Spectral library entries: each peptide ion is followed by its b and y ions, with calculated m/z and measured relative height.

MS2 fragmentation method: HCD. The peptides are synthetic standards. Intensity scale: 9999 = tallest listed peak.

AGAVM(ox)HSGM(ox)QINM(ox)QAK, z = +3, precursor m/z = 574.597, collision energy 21
```
129.066,1598 [b2]
147.113,612 [y1]
200.103,2092 [b3]
218.150,565 [y2]
299.171,1100 [b4]
304.147,208 [y5^2+]
346.208,291 [y3]
360.689,253 [y6^2+]
424.718,731 [y7^2+]
437.681,2224 [b9^2+]
493.244,534 [y4]
498.236,720 [y8^2+]
501.710,5458 [b10^2+]
526.747,334 [y9^2+]
558.252,4792 [b11^2+]
570.263,895 [y10^2+]
583.266,257 [b6]
607.287,9999 [y5]
615.274,978 [b12^2+]
638.792,1223 [y11^2+]
670.298,203 [b7]
688.791,276 [b13^2+]
712.310,6376 [y12^2+]
720.371,2220 [y6]
727.319,516 [b8]
752.821,839 [b14^2+]
761.844,6181 [y13^2+]
788.339,975 [b15^2+]
797.363,3659 [y14^2+]
825.873,3469 [y15^2+]
848.429,1517 [y7]
874.355,939 [b9]
1002.413,702 [b10]
```

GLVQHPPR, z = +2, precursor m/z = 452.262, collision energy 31
```
171.113,1537 [b2]
175.119,2053 [y1]
253.645,1566 [y4^2+]
270.181,1274 [b3]
272.172,1196 [y2]
317.675,456 [y5^2+]
367.209,1692 [y6^2+]
369.224,9999 [y3]
398.240,396 [b4]
423.751,569 [y7^2+]
506.283,5615 [y4]
535.299,1680 [b5]
634.342,3742 [y5]
733.410,2010 [y6]
```

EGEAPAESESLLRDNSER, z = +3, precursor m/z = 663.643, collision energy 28
```
175.119,124 [y1]
187.071,236 [b2]
316.114,627 [b3]
387.151,135 [b4]
484.204,29 [b5]
505.237,170 [y4]
545.286,211 [y9^2+]
609.807,165 [y10^2+]
620.263,34 [y5]
653.323,1027 [y11^2+]
717.845,1205 [y12^2+]
753.363,1229 [y13^2+]
801.890,9999 [y14^2+]
837.408,1518 [y15^2+]
901.929,327 [y16^2+]
930.440,235 [y17^2+]
1002.533,25 [y8]
```

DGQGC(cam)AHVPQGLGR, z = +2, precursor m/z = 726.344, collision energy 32
```
173.056,215 [b2]
175.119,671 [y1]
232.140,788 [y2]
301.114,404 [b3]
358.136,449 [b4]
402.246,633 [y4]
432.246,151 [y8^2+]
518.166,125 [b5]
530.305,298 [y5]
547.780,129 [y10^2+]
589.203,208 [b6]
627.357,9999 [y6]
668.831,149 [y13^2+]
726.262,2428 [b7]
726.426,1875 [y7]
825.331,1455 [b8]
863.485,1224 [y8]
934.522,680 [y9]
1094.552,121 [y10]
```

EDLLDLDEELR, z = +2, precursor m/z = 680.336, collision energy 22
```
175.119,597 [y1]
245.077,2156 [b2]
288.203,644 [y2]
331.161,38 [y5^2+]
358.161,4143 [b3]
417.246,616 [y3]
445.217,28 [y7^2+]
471.245,1460 [b4]
501.759,684 [y8^2+]
546.288,1110 [y4]
558.301,1140 [y9^2+]
586.272,1122 [b5]
615.814,74 [y10^2+]
661.315,4626 [y5]
699.356,582 [b6]
774.399,3488 [y6]
814.383,181 [b7]
889.426,9999 [y7]
943.425,95 [b8]
1002.510,3366 [y8]
1072.468,156 [b9]
1115.594,794 [y9]
1185.552,73 [b10]
1230.621,77 [y10]
```

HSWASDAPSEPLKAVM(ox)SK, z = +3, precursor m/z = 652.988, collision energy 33
```
147.113,1170 [y1]
225.098,9647 [b2]
234.145,2585 [y2]
340.194,562 [y6^2+]
378.159,1196 [b7^2+]
381.180,2282 [y3]
396.736,149 [y7^2+]
411.178,1966 [b3]
426.685,382 [b8^2+]
445.262,6635 [y8^2+]
470.201,337 [b9^2+]
480.249,1400 [y4]
482.215,1977 [b4]
509.784,180 [y9^2+]
551.286,3847 [y5]
553.300,456 [y10^2+]
569.247,936 [b5]
601.826,5082 [y11^2+]
637.345,2744 [y12^2+]
679.381,4433 [y6]
684.274,6142 [b6]
694.858,455 [y13^2+]
738.374,1114 [y14^2+]
739.357,660 [b14^2+]
755.311,9999 [b7]
773.893,1875 [y15^2+]
788.891,142 [b15^2+]
792.465,1698 [y7]
866.932,1815 [y16^2+]
889.518,8837 [y8]
910.448,1546 [y17^2+]
939.396,1334 [b9]
1018.560,512 [y9]
1068.438,2365 [b10]
1105.592,1504 [y10]
1202.645,3540 [y11]
1273.682,413 [y12]
1278.575,384 [b12]
1388.709,120 [y13]
1475.741,358 [y14]
```

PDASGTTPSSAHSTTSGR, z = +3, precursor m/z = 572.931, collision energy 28
```
175.119,178 [y1]
213.087,6562 [b2]
284.124,4165 [b3]
319.172,313 [y3]
371.156,1689 [b4]
373.183,1614 [y7^2+]
408.702,162 [y8^2+]
420.220,408 [y4]
428.178,459 [b5]
452.218,646 [y9^2+]
495.734,224 [y10^2+]
521.268,1094 [y5]
529.225,527 [b6]
544.260,7348 [y11^2+]
555.247,1553 [b12^2+]
594.784,3632 [y12^2+]
598.763,563 [b13^2+]
608.300,3132 [y6]
630.273,751 [b7]
645.308,2193 [y13^2+]
673.818,7695 [y14^2+]
699.810,304 [b15^2+]
717.334,8139 [y15^2+]
745.359,1760 [y7]
752.853,9999 [y16^2+]
810.366,6298 [y17^2+]
816.396,435 [y8]
903.428,338 [y9]
972.427,300 [b11]
990.460,388 [y10]
1087.513,2502 [y11]
```

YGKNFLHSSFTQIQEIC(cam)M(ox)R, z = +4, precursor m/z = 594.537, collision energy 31
```
175.119,2369 [y1]
241.596,688 [y3^2+]
298.138,1095 [y4^2+]
430.724,579 [b7^2+]
463.230,1688 [b4]
482.185,4448 [y3]
517.756,1021 [b9^2+]
591.291,3098 [b10^2+]
610.298,709 [b5]
641.814,4343 [b11^2+]
705.844,9999 [b12^2+]
723.382,1075 [b6]
724.312,7070 [y5]
762.386,1874 [b13^2+]
826.415,1081 [b14^2+]
852.370,3242 [y6]
860.441,917 [b7]
890.936,460 [b15^2+]
947.473,698 [b8]
947.478,698 [b16^2+]
965.454,597 [y7]
```

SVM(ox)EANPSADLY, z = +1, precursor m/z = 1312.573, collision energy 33
```
187.108,323 [b2]
295.165,294 [y2]
334.143,1991 [b3]
463.186,1898 [b4]
481.229,226 [y4]
534.223,2932 [b5]
648.266,1736 [b6]
665.314,9999 [y6]
745.319,417 [b7]
779.357,817 [y7]
832.351,475 [b8]
903.388,502 [b9]
1018.415,291 [b10]
1131.499,257 [b11]
```

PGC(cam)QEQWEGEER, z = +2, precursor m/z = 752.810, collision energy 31
```
155.081,2536 [b2]
175.119,9999 [y1]
304.162,4409 [y2]
315.112,5629 [b3]
433.204,795 [y3]
443.171,3838 [b4]
490.226,7255 [y4]
572.213,3357 [b5]
619.268,5590 [y5]
675.773,1191 [y10^2+]
700.272,1870 [b6]
805.348,8861 [y6]
933.406,7157 [y7]
1015.394,1074 [b8]
1062.449,6948 [y8]
1190.507,3462 [y9]
1201.458,1075 [b10]
1350.538,1677 [y10]
1407.559,4475 [y11]
```

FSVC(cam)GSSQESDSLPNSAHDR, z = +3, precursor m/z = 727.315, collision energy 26
```
175.119,581 [y1]
235.108,1595 [b2]
290.146,140 [y2]
334.176,246 [b3]
398.688,4460 [y7^2+]
427.205,550 [y3]
455.230,242 [y8^2+]
494.207,823 [b4]
498.242,178 [y4]
498.746,179 [y9^2+]
556.260,185 [y10^2+]
585.274,460 [y5]
599.776,573 [y11^2+]
664.297,746 [y12^2+]
699.317,631 [y6]
728.327,558 [y13^2+]
771.843,1445 [y14^2+]
796.370,9999 [y7]
815.359,1867 [y15^2+]
843.869,6874 [y16^2+]
909.454,574 [y8]
923.885,9687 [y17^2+]
973.419,3176 [y18^2+]
996.486,710 [y9]
1016.935,2005 [y19^2+]
1111.513,517 [y10]
1184.452,157 [b11]
1198.545,637 [y11]
1271.484,444 [b12]
```

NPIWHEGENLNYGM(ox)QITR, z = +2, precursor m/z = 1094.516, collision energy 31
```
175.119,791 [y1]
212.103,2201 [b2]
325.187,9999 [b3]
511.266,2261 [b4]
648.325,1411 [b5]
777.368,1365 [b6]
839.386,3300 [y14^2+]
932.426,3086 [y15^2+]
1037.494,1343 [y17^2+]
1225.599,1269 [y10]
1411.663,3977 [y12]
1540.706,2829 [y13]
1677.765,2651 [y14]
1863.844,875 [y15]
```